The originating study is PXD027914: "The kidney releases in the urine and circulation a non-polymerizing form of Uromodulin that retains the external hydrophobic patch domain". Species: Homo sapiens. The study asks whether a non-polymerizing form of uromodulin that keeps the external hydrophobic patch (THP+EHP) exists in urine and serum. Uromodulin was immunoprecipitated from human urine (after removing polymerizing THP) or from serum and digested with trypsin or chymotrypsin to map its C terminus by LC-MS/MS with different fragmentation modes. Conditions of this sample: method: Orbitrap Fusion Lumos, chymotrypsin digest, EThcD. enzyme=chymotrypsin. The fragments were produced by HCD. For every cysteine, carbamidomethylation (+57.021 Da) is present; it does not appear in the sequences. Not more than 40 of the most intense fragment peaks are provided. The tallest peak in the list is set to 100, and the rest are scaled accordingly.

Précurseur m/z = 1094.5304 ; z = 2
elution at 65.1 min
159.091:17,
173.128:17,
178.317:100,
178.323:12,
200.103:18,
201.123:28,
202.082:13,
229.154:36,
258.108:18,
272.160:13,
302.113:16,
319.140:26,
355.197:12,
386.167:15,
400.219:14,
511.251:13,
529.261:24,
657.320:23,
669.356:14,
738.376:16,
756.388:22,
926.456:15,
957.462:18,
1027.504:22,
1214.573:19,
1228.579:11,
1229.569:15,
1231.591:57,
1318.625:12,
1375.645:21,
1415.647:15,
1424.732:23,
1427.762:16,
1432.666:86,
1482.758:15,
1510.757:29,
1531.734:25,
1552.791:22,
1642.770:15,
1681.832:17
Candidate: SLAQEQVGGSPEKLQETSNW
Certainty: 99%
Monoisotopic mass: 2187.0444 Da
Bonds covered: 13 of 19
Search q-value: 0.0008
Observed mass: 2187.046 Da
Fragment annotation:
- 319.14: y2
- 1231.59: y10
- 1318.63: y11
- 1375.65: y12
- 1432.67: y13
- 1531.73: y14
- 201.12: b2
- 272.16: b3
- 400.22: b4
- 529.26: b5
- 657.32: b6
- 756.39: b7
- 957.46: b10
- 1424.73: b14
- 1552.79: b15
- 1681.83: b16
- 302.11: y2-NH3
- 1214.57: y10-NH3
- 1415.65: y13-NH3
- 1642.77: y15-NH3
- 511.25: b5-H2O
- 738.38: b7-H2O
- 926.46: b18-H2O²⁺
- 173.13: a2
- 200.10: internal AQ
- 202.08: internal SN
- 258.11: internal QE
- 355.20: internal PEK
- 386.17: internal QEQ
- 159.09: Imm-W